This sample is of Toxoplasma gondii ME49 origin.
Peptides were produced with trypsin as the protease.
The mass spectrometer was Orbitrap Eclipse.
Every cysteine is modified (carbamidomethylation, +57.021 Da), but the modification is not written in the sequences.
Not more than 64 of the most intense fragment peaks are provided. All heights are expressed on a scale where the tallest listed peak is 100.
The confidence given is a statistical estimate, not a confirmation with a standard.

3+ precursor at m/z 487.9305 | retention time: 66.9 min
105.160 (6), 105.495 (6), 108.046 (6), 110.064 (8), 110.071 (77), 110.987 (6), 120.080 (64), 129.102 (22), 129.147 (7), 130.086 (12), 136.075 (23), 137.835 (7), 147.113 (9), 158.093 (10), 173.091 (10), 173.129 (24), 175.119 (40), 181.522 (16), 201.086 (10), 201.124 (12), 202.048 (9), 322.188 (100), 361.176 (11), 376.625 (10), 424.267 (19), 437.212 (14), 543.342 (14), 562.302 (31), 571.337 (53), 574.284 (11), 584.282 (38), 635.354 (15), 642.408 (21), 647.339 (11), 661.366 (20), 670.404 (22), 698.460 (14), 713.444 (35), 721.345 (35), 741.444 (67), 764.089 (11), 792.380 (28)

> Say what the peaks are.
| m/z | ion |
|---|---|
| 175.119 | y1 |
| 322.188 | y2 |
| 437.212 | y3 |
| 584.282 | y4 |
| 721.345 | y5 |
| 361.176 | y5++ |
| 792.380 | y6 |
| 424.267 | b4 |
| 571.337 | b5 |
| 670.404 | b6 |
| 741.444 | b7 |
| 158.093 | y1-NH3 |
| 543.342 | a5 |
| 642.408 | a6 |
| 713.444 | a7 |
| 110.071 | H immonium |
| 120.080 | F immonium |

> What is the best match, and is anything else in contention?
RPGLFVAHFDFR [99%]

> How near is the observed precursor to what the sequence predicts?
A theoretical m/z of 487.9298 puts the error at +1.3 ppm.

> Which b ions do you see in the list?
b4, b5, b6 and b7.

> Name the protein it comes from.
Gpi16 subunit, GPI transamidase component protein (TGME49_308000, S8EMW6), residues 77 to 88.